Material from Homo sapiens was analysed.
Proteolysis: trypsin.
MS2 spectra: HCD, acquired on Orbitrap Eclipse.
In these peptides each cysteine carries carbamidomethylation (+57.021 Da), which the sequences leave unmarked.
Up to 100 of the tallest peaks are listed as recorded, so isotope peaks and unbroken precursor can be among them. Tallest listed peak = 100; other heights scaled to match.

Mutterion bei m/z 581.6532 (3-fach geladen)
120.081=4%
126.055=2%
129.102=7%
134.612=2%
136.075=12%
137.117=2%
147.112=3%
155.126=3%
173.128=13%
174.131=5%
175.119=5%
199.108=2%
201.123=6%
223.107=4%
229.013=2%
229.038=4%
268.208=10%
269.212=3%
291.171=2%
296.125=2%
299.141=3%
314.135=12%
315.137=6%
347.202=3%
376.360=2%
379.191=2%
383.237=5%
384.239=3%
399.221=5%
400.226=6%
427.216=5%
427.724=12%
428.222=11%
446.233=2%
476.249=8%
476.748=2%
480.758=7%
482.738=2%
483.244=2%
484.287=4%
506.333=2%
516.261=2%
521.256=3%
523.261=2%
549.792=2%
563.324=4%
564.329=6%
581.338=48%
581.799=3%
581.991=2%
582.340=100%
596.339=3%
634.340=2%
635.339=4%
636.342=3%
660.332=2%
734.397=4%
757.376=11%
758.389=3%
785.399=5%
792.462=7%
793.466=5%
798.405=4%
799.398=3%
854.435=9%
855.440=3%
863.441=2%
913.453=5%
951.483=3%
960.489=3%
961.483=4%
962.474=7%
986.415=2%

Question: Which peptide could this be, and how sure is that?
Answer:
#1 LGEKPAPVPPPGEDALR (confidence 99%)

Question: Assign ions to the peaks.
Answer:
- y8++, 427.72
- y8++ isotope, 428.22
- y7, 757.38
- y8, 854.44
- y9++, 476.25
- b8, 792.46
- b8 isotope, 793.47
- y1, 175.12
- b13++, 635.34
- b7++, 347.20
- b6, 596.34
- y8 isotope, 855.44
- y9, 951.48
- y9++ isotope, 476.75
- y6, 660.33
- y7++, 379.19

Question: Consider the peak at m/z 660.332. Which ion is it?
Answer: m/z 660.332: y6, the last 6 residues (GEDALR), charge 1+.

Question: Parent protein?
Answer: Isoform 2 of Synaptotagmin-7 (SYT7, O43581-2), residues 95 to 111; it is shared, with other genes numbering 1.

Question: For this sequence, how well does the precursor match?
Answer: Theoretical m/z 581.6527; mass error +0.9 ppm.

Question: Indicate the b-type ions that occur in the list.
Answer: b6, b7, b8 and b13.